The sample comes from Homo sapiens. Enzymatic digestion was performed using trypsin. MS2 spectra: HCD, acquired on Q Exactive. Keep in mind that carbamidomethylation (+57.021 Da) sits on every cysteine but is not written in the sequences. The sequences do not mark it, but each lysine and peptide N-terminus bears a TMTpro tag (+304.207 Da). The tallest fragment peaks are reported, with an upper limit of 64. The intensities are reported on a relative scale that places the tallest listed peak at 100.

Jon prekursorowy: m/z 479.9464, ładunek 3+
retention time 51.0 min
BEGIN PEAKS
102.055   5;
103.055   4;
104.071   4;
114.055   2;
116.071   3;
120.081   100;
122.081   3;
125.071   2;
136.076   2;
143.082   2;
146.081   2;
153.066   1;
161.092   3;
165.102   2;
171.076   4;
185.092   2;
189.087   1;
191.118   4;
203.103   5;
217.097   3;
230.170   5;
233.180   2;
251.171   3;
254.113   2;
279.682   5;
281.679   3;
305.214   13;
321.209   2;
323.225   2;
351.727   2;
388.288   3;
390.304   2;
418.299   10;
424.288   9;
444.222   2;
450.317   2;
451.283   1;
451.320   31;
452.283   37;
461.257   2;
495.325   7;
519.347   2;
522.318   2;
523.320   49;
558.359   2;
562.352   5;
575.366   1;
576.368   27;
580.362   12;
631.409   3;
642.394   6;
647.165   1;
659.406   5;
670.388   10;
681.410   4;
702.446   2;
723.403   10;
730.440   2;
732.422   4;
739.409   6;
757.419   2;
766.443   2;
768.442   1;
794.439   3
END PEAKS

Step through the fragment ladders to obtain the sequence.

Given a precursor m/z of 479.9464 and a charge of 3+, the neutral mass equals 1436.817 Da.

y series, read from the C-terminus, starting from water plus a proton (19.018):
y1 451.320: +432.302 = K(+304.21)
y2 580.362: +129.042 = E
y3 681.410: +101.048 = T
y4 768.442: +87.032 = S
Final y -> MH+: 669.38 = an open gap

b ions: N-terminus first, starting mass one proton (1.007):
b1 452.283: +451.276 = F with the terminal +304.21
b2 523.320: +71.037 = A
b3 670.388: +147.068 = F
b4 757.419: +87.031 = S
Remaining mass between the last b ion and MH+ - H2O: 662.40 = an open gap

The peptide in the match is FAFSTEK, at 1436.816 Da by calculation.

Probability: 99%
Fragment matches:
451.320 → y1
580.362 → y2
681.410 → y3
768.442 → y4
452.283 → b1
523.320 → b2
670.388 → b3
757.419 → b4
562.352 → y2-H2O
281.679 → y2-H2O++
739.409 → b4-H2O
424.288 → a1
495.325 → a2
642.394 → a3
161.092 → int ST-CO
171.076 → int ST-H2O
189.087 → int ST
102.055 → immonium E
120.081 → immonium F
305.214 → tag ion